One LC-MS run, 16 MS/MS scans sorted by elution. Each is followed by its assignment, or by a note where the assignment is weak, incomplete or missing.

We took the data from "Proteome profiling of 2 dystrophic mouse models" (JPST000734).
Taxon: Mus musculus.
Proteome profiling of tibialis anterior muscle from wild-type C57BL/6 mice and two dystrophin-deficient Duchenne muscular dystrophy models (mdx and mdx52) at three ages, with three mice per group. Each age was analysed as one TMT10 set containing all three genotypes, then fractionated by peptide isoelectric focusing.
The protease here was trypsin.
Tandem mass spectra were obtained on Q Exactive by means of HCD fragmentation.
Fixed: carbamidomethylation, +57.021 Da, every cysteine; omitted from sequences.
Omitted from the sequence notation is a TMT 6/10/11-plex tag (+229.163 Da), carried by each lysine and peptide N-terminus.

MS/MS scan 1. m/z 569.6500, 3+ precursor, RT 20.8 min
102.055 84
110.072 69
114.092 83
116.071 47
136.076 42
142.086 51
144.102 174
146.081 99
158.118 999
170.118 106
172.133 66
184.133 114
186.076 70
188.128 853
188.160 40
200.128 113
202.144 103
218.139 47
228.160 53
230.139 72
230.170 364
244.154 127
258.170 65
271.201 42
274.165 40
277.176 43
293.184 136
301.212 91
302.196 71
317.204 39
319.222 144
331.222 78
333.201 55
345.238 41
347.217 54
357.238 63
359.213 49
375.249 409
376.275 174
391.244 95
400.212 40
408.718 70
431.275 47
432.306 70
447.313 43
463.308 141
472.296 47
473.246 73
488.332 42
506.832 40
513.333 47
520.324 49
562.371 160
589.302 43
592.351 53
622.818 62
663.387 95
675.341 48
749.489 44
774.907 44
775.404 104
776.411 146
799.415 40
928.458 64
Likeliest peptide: SEE(me)RAEVAESK, outside chance, 20%; or SE(me)ERAEVAESK, outside chance, 20%
The doubt is over which residue is modified.
Interpreted peaks (top candidate): 102.055 Imm-E | 230.170 cleaved tag | 317.204 b1 | 376.275 y1 | 400.212 b5-NH3(2+) | 463.308 y2 | 473.246 b6(2+) | 589.302 b3 | 592.351 y3 | 622.818 b9(2+) | 663.387 y4 | 799.415 b5-NH3 | 928.458 b6-NH3

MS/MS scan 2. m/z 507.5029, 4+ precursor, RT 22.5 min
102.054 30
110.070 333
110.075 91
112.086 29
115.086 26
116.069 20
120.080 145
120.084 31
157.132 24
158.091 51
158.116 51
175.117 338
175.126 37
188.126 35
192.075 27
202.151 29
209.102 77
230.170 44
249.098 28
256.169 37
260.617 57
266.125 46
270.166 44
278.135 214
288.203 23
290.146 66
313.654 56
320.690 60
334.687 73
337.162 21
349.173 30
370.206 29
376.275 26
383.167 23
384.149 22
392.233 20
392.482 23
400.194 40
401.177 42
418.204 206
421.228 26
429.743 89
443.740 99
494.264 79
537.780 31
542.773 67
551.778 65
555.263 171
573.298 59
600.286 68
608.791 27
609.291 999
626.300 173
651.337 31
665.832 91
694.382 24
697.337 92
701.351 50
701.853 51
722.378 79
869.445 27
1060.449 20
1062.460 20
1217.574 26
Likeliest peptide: RH(ox)EAFESDLAAHQDR, favoured, 75%
Interpreted peaks: 102.054 Imm-E | 110.070 Imm-H | 112.086 Imm-R-NH3 | 120.080 Imm-F | 158.091 y1-NH3 | 175.117 y1 | 209.102 int(AH) | 230.170 cleaved tag | 266.125 int(HQ) | 270.166 b2(2+) | 278.135 y4(2+) | 290.146 y2 | 313.654 y5(2+) | 334.687 b3(2+) | 337.162 int(AHQ) | 349.173 y6(2+) | 370.206 b4(2+) | 400.194 y3-H2O | 401.177 y3-NH3 | 418.204 y3 | 443.740 b5(2+) | 542.773 b7-H2O(2+) | 551.778 b7(2+) | 555.263 y4 | 600.286 b8-H2O(2+) | 609.291 b8(2+) | 626.300 y5 | 651.337 b3-NH3 | 665.832 b9(2+) | 697.337 y6 | 701.351 b10(2+) | 701.853 b10(2+) iso1 | 722.378 b4-NH3 | 1217.574 b8

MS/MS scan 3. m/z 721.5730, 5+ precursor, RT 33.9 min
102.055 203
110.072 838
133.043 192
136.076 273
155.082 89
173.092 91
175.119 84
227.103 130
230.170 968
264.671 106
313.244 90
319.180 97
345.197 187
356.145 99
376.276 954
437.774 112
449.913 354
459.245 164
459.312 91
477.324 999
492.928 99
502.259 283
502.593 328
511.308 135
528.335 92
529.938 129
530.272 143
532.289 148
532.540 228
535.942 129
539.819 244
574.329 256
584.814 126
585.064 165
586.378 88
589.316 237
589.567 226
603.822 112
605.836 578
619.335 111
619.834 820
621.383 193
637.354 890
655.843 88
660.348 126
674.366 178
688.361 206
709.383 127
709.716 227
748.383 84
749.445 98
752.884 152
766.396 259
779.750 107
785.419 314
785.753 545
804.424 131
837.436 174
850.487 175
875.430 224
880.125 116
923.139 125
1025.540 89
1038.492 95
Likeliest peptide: DKATFGCHETYKLDGPEEAECTK isolated at M+1, secure, 99%
Mods: only the fixed ones
Order not shown by the fragments: K2-T4, Y11-K12, L13-D14, P16-E18
Interpreted peaks: 102.055 Imm-E | 110.072 Imm-H | 133.043 Imm-C(cam) | 136.076 Imm-Y | 155.082 int(GP) | 173.092 int(AT) | 227.103 int(PE) | 230.170 cleaved tag | 319.180 y3(2+) | 345.197 b1 | 356.145 int(PEE) | 376.276 y1 | 437.774 b4(2+) | 459.245 b8(3+) | 459.312 y2-H2O | 477.324 y2 | 502.259 b9(3+) | 502.593 b9(3+) iso1 | 511.308 b5(2+) | 535.942 b10(3+) | 539.819 b6(2+) | 586.378 int(KLD) | 619.834 b7(2+) | 637.354 y3 | 688.361 b8(2+) | 709.383 b12(3+) | 709.716 b12(3+) iso1 | 748.383 y4-H2O | 752.884 b9(2+) | 766.396 y4 | 785.419 b14(3+) | 785.753 b14(3+) iso1 | 804.424 b15(3+) | 837.436 y5

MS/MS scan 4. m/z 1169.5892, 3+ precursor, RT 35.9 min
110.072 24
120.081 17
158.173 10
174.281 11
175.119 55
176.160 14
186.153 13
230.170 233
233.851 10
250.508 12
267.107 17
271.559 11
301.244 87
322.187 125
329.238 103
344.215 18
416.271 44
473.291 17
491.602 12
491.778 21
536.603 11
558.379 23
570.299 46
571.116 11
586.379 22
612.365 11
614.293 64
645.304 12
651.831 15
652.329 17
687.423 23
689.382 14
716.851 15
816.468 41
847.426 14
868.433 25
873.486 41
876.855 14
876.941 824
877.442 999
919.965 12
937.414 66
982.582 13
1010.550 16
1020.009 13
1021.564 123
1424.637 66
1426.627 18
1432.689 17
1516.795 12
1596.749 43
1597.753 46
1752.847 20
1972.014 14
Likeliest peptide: VM(ox)EGLEAFDDLMRHSHIQPWYLRMER isolated at M+2, uncertain, 40%; or VMEGLEAFDDLM(ox)RHSHIQPWYLRMER isolated at M+2, outside chance, 10%
The doubt is over which residue is modified.
Interpreted peaks (top candidate): 110.072 Imm-H | 120.081 Imm-F | 175.119 y1 | 230.170 cleaved tag | 301.244 a1 | 329.238 b1 | 847.426 int(PWYLRM) | 868.433 y13-NH3(2+) | 1596.749 b12 | 1597.753 b12 iso1 | 1752.847 b13

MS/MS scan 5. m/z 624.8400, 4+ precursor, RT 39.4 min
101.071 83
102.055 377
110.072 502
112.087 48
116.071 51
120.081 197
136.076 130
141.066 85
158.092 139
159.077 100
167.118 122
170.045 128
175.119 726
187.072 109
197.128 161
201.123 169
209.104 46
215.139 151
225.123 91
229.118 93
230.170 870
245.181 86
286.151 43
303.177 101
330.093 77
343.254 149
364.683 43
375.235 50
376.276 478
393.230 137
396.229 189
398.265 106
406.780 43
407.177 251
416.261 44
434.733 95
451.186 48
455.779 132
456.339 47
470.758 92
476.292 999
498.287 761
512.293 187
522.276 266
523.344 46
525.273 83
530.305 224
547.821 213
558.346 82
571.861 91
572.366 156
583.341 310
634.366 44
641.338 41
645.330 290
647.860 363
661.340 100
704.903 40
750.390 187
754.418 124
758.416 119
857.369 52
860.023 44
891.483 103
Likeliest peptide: KHADTVAELGEQ(deam)IDNLQR, favoured, 70%; or KHADTVAELGEQIDNLQR isolated at M+1, outside chance, 15%
The 1 Da shift has two readings: isotope or deamidation.
Source protein: Myosin, heavy polypeptide 13, skeletal muscle (Myh13, B1AR69)
Interpreted peaks (top candidate): 101.071 Imm-Q | 102.055 Imm-E | 110.072 Imm-H | 112.087 Imm-R-NH3 | 158.092 y1-NH3 | 175.119 y1 | 230.170 cleaved tag | 286.151 y2-NH3 | 303.177 y2 | 398.265 b3(2+) | 416.261 y3 | 455.779 b4(2+) | 512.293 y4-H2O | 530.305 y4 | 645.330 y5 | 758.416 y6

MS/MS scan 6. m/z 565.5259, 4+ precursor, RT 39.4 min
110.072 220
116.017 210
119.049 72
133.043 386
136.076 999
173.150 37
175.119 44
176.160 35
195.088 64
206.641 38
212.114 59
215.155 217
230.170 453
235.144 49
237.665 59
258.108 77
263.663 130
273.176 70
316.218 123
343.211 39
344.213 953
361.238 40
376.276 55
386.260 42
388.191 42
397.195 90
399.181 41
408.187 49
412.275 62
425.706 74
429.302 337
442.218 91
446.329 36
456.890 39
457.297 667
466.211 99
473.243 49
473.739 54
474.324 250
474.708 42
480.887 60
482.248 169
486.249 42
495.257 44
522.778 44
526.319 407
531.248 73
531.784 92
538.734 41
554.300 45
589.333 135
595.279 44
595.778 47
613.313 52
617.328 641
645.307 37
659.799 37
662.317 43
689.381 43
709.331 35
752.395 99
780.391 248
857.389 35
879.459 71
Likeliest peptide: NICYVITHGDAKDQE and a calcium ion in place of two protons (+37.947 Da), position not fixed by the fragments, uncertain, 40%
Interpreted peaks: 110.072 Imm-H | 133.043 Imm-C(cam) | 136.076 Imm-Y | 195.088 int(HG) | 230.170 cleaved tag | 258.108 y2-H2O | 316.218 a1 | 344.213 b1 | 429.302 a2 | 457.297 b2 | 589.333 a3 | 617.328 b3 | 752.395 a4 | 780.391 b4 | 857.389 y5 | 879.459 b5

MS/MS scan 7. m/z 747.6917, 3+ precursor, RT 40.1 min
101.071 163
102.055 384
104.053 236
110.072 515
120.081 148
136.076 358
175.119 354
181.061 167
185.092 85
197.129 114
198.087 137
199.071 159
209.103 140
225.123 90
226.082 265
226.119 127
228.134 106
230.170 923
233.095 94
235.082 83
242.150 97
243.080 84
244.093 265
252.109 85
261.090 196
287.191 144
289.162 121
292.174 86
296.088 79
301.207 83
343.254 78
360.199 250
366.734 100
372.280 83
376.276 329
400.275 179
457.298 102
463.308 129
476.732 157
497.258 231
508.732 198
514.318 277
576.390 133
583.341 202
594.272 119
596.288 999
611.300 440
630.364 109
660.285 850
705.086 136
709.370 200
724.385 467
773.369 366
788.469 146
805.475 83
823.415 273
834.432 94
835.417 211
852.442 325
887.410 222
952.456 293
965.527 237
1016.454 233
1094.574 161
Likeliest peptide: M(ox)EGD(-h2o)LNEMEIQLNHANR, favoured, 80%; or M(ox)E(-h2o)GDLNEMEIQLNHANR, outside chance, 10%
The doubt is over which residue is modified.
Interpreted peaks (top candidate): 101.071 Imm-Q | 102.055 Imm-E | 104.053 Imm-M | 110.072 Imm-H | 175.119 y1 | 230.170 cleaved tag | 289.162 y2 | 360.199 y3 | 497.258 y4 | 594.272 y5-NH3 | 596.288 b4-CH4SO | 611.300 y5 | 660.285 b4 | 709.370 b5-CH4SO | 724.385 y6 | 773.369 b5 | 823.415 b6-CH4SO | 835.417 y7-NH3 | 852.442 y7 | 887.410 b6 | 952.456 b7-CH4SO | 965.527 y8 | 1016.454 b7 | 1094.574 y9

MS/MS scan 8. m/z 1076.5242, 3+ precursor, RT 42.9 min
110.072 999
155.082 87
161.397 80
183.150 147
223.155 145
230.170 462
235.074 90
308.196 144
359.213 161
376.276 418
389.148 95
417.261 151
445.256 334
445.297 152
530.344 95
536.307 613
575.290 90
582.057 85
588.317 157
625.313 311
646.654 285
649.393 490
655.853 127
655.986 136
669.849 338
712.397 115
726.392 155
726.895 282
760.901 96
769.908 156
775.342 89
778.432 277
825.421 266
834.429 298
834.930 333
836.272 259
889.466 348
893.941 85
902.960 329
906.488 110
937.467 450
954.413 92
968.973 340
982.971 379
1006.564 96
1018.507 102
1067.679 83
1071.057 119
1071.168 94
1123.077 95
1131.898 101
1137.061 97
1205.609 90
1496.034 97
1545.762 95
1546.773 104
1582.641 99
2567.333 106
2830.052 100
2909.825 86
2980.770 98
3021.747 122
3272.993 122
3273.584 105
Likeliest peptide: ESEKENYLSEHCPPLHIPGSMSEV, favoured, 75%
Interpreted peaks: 110.072 Imm-H | 230.170 cleaved tag | 308.196 int(PPL) | 359.213 b1 | 445.256 int(PPLH) | 575.290 b3 | 588.317 b6(2+) | 669.849 b7(2+) | 726.392 b8(2+) | 760.901 b9-H2O(2+) | 769.908 b9(2+) | 825.421 b10-H2O(2+) | 834.429 b10(2+) | 834.930 b10(2+) iso1 | 902.960 b11(2+) | 982.971 b12(2+)

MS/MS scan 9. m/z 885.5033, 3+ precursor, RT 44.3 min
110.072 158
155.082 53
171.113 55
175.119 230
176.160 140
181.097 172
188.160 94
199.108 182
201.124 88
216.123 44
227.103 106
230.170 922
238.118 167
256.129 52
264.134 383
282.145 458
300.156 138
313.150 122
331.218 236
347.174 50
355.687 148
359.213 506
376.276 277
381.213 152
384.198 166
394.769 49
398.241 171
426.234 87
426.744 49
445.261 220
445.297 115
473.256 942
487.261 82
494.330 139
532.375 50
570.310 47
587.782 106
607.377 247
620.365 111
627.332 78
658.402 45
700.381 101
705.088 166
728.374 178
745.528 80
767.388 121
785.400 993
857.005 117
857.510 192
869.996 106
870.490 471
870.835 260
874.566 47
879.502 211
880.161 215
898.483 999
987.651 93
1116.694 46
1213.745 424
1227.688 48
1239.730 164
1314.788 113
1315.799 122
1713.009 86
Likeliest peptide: ENPGTGIPTTVTPEIERVKR isolated at M+2, probable, 90%
Mods: only the fixed ones
Source protein: Nebulin (Neb, A0A571BF58)
Order not shown by the fragments: P8-V18
Interpreted peaks: 175.119 y1 | 230.170 cleaved tag | 238.118 int(PGT-H2O) | 256.129 int(PGT) | 282.145 int(PTT-H2O) | 300.156 int(PTT) | 313.150 int(PGTG) | 331.218 a1 | 359.213 b1 | 426.234 int(PGTGI) | 445.261 a2 | 473.256 b2 | 532.375 y2 | 570.310 b3 | 627.332 b4 | 700.381 a5 | 728.374 b5 | 767.388 b6-H2O | 785.400 b6 | 870.490 a7 | 898.483 b7

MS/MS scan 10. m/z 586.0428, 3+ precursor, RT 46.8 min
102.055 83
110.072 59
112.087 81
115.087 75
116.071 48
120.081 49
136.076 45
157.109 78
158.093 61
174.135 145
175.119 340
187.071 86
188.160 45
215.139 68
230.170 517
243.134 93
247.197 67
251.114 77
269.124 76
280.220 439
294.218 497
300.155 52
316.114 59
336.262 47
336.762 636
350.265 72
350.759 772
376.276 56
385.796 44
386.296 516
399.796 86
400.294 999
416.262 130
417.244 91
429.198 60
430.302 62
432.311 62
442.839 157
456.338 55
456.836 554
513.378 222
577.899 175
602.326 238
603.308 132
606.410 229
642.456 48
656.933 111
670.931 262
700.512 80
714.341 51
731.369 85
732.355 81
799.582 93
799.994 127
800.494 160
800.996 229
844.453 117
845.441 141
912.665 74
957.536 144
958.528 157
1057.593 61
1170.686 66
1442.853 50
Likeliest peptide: no confident match

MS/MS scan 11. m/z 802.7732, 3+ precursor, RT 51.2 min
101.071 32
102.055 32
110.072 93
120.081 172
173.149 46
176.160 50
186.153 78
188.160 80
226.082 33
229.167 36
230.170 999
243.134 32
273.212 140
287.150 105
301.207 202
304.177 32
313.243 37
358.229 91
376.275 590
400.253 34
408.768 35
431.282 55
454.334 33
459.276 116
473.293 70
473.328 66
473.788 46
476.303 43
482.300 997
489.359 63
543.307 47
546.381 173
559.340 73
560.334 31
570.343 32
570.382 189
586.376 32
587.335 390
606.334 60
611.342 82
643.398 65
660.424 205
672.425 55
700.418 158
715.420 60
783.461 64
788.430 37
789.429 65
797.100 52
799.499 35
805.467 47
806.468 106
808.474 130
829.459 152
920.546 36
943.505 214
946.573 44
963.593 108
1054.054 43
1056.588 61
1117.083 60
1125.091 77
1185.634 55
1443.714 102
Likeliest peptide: AGTQIENIEE(me)DFRNGLK, favoured, 70%; or AGTQIENIEED(me)FRNGLK, outside chance, 20%
The doubt is over which residue is modified.
Interpreted peaks (top candidate): 101.071 Imm-Q | 102.055 Imm-E | 120.081 Imm-F | 230.170 cleaved tag | 243.134 int(IE) | 273.212 a1 | 301.207 b1 | 304.177 int(FR) | 358.229 b2 | 376.275 y1 | 400.253 y5-NH3(2+) | 408.768 y5(2+) | 431.282 a3 | 459.276 b3 | 473.788 y6-NH3(2+) | 482.300 y6(2+) | 489.359 y2 | 546.381 y3 | 559.340 a4 | 587.335 b4 | 611.342 y8(2+) | 643.398 y4-NH3 | 660.424 y4 | 672.425 a5 | 700.418 b5 | 789.429 y11(2+) | 797.100 prec-NH3(3+) | 799.499 y5-NH3 | 829.459 b6 | 943.505 b7 | 946.573 y6-NH3 | 963.593 y6 | 1056.588 b8 | 1185.634 b9 | 1443.714 b11

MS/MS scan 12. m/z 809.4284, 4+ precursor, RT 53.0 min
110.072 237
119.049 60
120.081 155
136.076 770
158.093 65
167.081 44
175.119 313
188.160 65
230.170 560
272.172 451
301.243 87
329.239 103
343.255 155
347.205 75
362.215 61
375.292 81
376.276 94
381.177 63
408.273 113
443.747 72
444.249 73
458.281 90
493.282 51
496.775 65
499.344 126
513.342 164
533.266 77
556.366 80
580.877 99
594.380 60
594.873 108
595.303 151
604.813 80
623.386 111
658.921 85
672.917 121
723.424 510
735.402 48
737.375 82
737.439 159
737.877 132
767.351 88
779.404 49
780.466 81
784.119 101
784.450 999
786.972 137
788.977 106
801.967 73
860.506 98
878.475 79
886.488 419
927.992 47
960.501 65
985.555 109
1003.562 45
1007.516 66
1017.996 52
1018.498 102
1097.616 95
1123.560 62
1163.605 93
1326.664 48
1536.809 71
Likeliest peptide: LPPGEYVLVPSTFEPHKDGDFCIR isolated at M+3, probable, 90%
Mods: only the fixed ones
Order not shown by the fragments: P2-G4, L8-V9, P10-E14, P15-K17, G19-D20, F21-I23
Interpreted peaks: 110.072 Imm-H | 120.081 Imm-F | 136.076 Imm-Y | 158.093 y1-NH3 | 175.119 y1 | 230.170 cleaved tag | 343.255 b1 | 381.177 int(PPGE) | 594.380 b4 | 595.303 y4 | 723.424 b5 | 737.375 y10(2+) | 737.877 y10(2+) iso1 | 767.351 y6 | 784.119 b17(3+) | 784.450 b17(3+) iso1 | 886.488 b6 | 985.555 b7 | 1017.996 y15(2+) | 1018.498 y15(2+) iso1

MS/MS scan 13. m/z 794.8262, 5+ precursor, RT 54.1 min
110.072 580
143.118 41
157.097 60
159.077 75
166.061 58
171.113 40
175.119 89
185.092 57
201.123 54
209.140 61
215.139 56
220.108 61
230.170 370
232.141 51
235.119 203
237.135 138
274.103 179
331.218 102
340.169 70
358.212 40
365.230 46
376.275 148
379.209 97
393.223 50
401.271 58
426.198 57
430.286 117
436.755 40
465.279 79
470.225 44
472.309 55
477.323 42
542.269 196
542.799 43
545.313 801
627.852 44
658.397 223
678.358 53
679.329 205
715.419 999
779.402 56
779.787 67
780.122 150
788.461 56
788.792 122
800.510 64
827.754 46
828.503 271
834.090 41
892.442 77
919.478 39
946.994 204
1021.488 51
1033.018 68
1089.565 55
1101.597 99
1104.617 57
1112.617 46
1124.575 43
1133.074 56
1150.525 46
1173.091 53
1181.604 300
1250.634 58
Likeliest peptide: TVDLGLTGDLGVVHPSLGDSANKLEENVHYFGR isolated at M+2, secure, 99%
Mods: only the fixed ones
Source protein: Complex I assembly factor ACAD9, mitochondrial (Acad9, Q8JZN5)
Order not shown by the fragments: T7-D9, L10-H14, G18-D19, S20-L24, N27-V28
Interpreted peaks: 110.072 Imm-H | 143.118 int(LG-CO) | 157.097 int(GV) | 159.077 int(TG) | 171.113 int(LG) | 175.119 y1 | 185.092 int(PS) | 201.123 int(SL) | 209.140 int(VH-CO) | 215.139 int(LT) | 230.170 cleaved tag | 232.141 y2 | 235.119 int(HP) | 237.135 int(VH) | 274.103 int(TGD) | 331.218 b1 | 340.169 y5(2+) | 379.209 y3 | 393.223 int(GVVH) | 430.286 b2 | 470.225 int(PSLGD) | 472.309 int(NK) | 542.269 y4 | 545.313 b3 | 658.397 b4 | 679.329 y5 | 715.419 b5 | 800.510 a6 | 828.503 b6 | 892.442 y7 | 946.994 y14(2+) | 1021.488 y8 | 1033.018 y16(2+) | 1089.565 y17(2+) | 1101.597 b9 | 1133.074 y18(2+) | 1150.525 y9 | 1173.091 y19-NH3(2+) | 1181.604 y19(2+)

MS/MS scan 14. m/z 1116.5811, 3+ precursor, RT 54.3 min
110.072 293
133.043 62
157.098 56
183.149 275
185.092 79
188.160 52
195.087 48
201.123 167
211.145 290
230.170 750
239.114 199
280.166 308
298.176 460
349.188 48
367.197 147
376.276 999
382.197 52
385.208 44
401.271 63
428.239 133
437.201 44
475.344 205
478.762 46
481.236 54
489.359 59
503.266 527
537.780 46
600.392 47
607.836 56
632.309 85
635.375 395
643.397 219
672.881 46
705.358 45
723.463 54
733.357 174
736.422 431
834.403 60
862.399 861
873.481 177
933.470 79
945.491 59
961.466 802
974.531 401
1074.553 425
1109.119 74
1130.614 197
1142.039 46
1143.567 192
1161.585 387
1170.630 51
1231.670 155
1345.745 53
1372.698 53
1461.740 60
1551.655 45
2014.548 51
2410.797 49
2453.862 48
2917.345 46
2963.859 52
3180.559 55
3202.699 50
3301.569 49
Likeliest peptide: GTDETEVISPLSPLSSCLTGVTHTCVK isolated at M+1, secure, 99%
Mods: only the fixed ones
Source protein: Alpha-protein kinase 2 (Alpk2, Q91ZB0)
Order not shown by the fragments: G1-D3, P10-C17, G20-V21
Interpreted peaks: 110.072 Imm-H | 133.043 Imm-C(cam) | 157.098 int(GV) | 183.149 int(PL-CO) | 185.092 int(SP) | 201.123 int(IS) | 211.145 int(PL) | 230.170 cleaved tag | 239.114 int(TH) | 280.166 int(ISP-H2O) | 298.176 int(ISP) | 376.276 y1 | 385.208 int(SPLS) | 428.239 y5-H2O(2+) | 475.344 y2 | 478.762 y6-H2O(2+) | 503.266 b3 | 632.309 b4 | 635.375 y3 | 672.881 y10(2+) | 705.358 a5 | 733.357 b5 | 736.422 y4 | 834.403 a6 | 862.399 b6 | 873.481 y5 | 933.470 a7 | 961.466 b7 | 974.531 y6 | 1074.553 b8 | 1130.614 y8 | 1143.567 b9-H2O | 1161.585 b9 | 1231.670 y9

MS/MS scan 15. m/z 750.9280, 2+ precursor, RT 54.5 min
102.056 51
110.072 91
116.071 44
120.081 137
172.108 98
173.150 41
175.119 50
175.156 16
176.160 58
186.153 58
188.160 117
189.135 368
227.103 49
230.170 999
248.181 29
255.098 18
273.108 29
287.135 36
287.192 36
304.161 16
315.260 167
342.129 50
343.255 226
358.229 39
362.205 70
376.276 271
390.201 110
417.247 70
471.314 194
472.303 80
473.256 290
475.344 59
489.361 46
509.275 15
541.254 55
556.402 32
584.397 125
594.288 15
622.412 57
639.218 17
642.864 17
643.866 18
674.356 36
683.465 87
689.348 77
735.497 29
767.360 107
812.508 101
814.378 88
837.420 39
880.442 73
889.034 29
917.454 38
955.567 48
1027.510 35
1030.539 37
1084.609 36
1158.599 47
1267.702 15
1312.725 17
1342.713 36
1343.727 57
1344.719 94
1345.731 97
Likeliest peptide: IQLVEE(me)ELDR(me), probable, 85%
Mods: methylation on E6 and methylation on R10
Precursor mass error: +1.1 ppm
Order not shown by the fragments: none
Interpreted peaks: 102.056 Imm-E | 172.108 y1-NH3 | 189.135 y1 | 230.170 cleaved tag | 287.135 y2-NH3 | 304.161 y2 | 315.260 a1 | 343.255 b1 | 417.247 y3 | 471.314 b2 | 556.402 a3 | 584.397 b3 | 683.465 b4 | 689.348 y5 | 812.508 b5 | 917.454 y7 | 955.567 b6 | 1030.539 y8 | 1084.609 b7 | 1158.599 y9 | 1312.725 b9

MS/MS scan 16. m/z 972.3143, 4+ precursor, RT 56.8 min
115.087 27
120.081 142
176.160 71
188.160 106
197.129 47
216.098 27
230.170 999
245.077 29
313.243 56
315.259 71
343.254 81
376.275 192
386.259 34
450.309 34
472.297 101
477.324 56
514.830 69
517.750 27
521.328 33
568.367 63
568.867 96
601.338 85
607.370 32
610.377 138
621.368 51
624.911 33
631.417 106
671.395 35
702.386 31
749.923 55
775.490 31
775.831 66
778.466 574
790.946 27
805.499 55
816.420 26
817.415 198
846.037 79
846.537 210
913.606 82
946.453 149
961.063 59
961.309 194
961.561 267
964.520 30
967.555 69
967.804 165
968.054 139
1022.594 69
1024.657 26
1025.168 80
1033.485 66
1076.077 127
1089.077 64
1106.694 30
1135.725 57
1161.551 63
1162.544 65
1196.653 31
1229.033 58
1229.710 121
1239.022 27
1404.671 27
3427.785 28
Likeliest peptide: LEETDESQLERLYKPVFVLKPASFK isolated at M+3, uncertain, 55%; or LEETDESQ(deam)LERLYKPVFVLKPASFK isolated at M+2, uncertain, 45%
The 1 Da shift has two readings: isotope or deamidation.
Source protein: Titin (Ttn, A2ASS6)
Interpreted peaks (top candidate): 120.081 Imm-F | 230.170 cleaved tag | 315.259 a1 | 343.254 b1 | 376.275 y1 | 472.297 b2 | 568.367 y6(2+) | 568.867 y6(2+) iso1 | 601.338 b3 | 610.377 y3 | 624.911 y7(2+) | 702.386 b4 | 775.490 y14(3+) | 775.831 y14(3+) iso1 | 778.466 y5 | 817.415 b5 | 846.037 y11(2+) | 846.537 y11(2+) iso1 | 913.606 int(PVFVLK) | 946.453 b6 | 1024.657 y12(2+) | 1033.485 b7 | 1135.725 y6 | 1161.551 b8 | 1162.544 b8 iso1